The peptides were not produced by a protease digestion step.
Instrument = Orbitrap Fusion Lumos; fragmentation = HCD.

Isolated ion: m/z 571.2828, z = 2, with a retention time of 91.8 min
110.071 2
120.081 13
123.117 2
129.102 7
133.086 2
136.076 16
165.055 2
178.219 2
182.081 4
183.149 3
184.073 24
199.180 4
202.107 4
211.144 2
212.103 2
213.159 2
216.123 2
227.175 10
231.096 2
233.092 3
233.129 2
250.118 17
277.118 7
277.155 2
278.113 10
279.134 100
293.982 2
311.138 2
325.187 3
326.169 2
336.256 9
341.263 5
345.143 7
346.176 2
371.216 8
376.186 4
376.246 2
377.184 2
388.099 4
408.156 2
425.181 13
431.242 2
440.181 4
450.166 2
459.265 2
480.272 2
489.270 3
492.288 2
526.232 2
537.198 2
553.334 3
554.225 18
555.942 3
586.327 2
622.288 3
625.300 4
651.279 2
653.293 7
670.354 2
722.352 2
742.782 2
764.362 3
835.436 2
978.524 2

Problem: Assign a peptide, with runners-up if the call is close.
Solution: NYFEVPLPY [99%]

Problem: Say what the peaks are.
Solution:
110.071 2 none
120.081 13 imm(F)
123.117 2 none
129.102 7 none
133.086 2 none
136.076 16 imm(Y)
165.055 2 none
178.219 2 none
182.081 4 y1
183.149 3 internal-PL-CO
184.073 24 none
199.180 4 none
202.107 4 none
211.144 2 internal-PL
212.103 2 none
213.159 2 none
216.123 2 none
227.175 10 none
231.096 2 none
233.092 3 none
233.129 2 none
250.118 17 a2
277.118 7 internal-FE
277.155 2 none
278.113 10 b2
279.134 100 y2
293.982 2 none
311.138 2 internal-YF
325.187 3 none
326.169 2 internal-EVP
336.256 9 none
341.263 5 none
345.143 7 none
346.176 2 none
371.216 8 none
376.186 4 internal-FEV
376.246 2 none
377.184 2 none
388.099 4 none
408.156 2 b3-NH3
425.181 13 b3
431.242 2 none
440.181 4 internal-YFE
450.166 2 none
459.265 2 none
480.272 2 none
489.270 3 y4
492.288 2 none
526.232 2 a4
537.198 2 b4-NH3
553.334 3 none
554.225 18 b4
555.942 3 none
586.327 2 none
622.288 3 none
625.300 4 a5
651.279 2 none
653.293 7 b5
670.354 2 none
722.352 2 none
742.782 2 none
764.362 3 none
835.436 2 none
978.524 2 none